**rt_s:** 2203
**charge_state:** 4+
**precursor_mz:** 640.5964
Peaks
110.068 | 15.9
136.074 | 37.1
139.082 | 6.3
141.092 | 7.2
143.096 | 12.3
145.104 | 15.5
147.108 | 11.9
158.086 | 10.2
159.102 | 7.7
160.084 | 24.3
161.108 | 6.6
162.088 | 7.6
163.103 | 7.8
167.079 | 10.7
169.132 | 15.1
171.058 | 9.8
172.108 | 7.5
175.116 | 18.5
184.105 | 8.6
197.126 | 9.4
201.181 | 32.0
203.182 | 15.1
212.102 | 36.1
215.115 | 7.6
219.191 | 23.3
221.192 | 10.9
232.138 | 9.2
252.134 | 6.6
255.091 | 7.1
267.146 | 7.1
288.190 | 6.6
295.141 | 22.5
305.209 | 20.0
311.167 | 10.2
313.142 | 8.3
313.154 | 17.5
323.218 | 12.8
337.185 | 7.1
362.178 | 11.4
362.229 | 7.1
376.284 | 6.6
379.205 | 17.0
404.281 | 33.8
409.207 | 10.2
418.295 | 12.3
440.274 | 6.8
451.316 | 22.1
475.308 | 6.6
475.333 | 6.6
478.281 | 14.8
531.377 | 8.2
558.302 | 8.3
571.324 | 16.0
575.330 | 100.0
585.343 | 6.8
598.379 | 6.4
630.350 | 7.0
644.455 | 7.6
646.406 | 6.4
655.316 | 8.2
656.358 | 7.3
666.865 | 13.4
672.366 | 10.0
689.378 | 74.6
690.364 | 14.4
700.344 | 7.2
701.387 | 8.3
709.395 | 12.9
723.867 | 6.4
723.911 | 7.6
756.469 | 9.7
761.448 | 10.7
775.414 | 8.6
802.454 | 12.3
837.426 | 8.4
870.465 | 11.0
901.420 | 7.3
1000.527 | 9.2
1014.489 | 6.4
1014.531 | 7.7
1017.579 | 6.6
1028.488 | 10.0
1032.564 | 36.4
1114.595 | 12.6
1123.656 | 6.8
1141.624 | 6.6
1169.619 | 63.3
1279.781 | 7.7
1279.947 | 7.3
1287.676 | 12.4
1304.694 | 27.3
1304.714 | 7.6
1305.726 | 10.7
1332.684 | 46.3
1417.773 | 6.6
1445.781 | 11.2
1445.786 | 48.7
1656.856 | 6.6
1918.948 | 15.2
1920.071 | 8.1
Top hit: [iTRAQ8plex]-VIEDRDHYIPNTLNPVFGR (almost certain)
PTMs: an iTRAQ 8-plex tag on the N-terminus | Calculated mass: 2558.3548 Da | Error: +0.7 ppm | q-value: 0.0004 | Protein: Myoferlin (Myof, Q69ZN7) | Species: Mus musculus | Measured neutral mass: 2558.356 Da | Order not fixed by the main ion series: I2-E3, R5-D6, P10-N11
Annotation:
* 136.074 = immonium Y
* 175.116 = y1
* 215.115 = y2-NH3
* 232.138 = y2
* 362.178 = y3-NH3
* 376.284 = a1
* 379.205 = y3
* 404.281 = b1
* 478.281 = y4
* 558.302 = y5-NH3
* 575.330 = y5
* 646.406 = b3
* 689.378 = y6
* 761.448 = b4
* 802.454 = y7
* 870.465 = b12-H2O++
* 1000.527 = y9-NH3
* 1032.564 = b6
* 1114.595 = y10
* 1141.624 = a7
* 1169.619 = b7
* 1304.694 = a8
* 1332.684 = b8
* 1417.773 = a9
* 1445.781 = b9
* 1656.856 = b11

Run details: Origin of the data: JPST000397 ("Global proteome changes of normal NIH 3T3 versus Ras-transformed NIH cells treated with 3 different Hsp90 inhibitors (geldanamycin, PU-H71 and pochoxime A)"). The origin of the sample is Mus musculus. Sample details: material: cultured fibroblast cells; time: 24 h treatment; medium: DMEM with 10% fetal bovine serum; mixed in run: normal NIH-3T3 and Ras-transformed NIH-3T3 cells treated with vehicle (DMSO), geldanamycin, PU-H71 or pochoxime A. Protein cleavage by trypsin. Data were collected on TripleTOF 5600.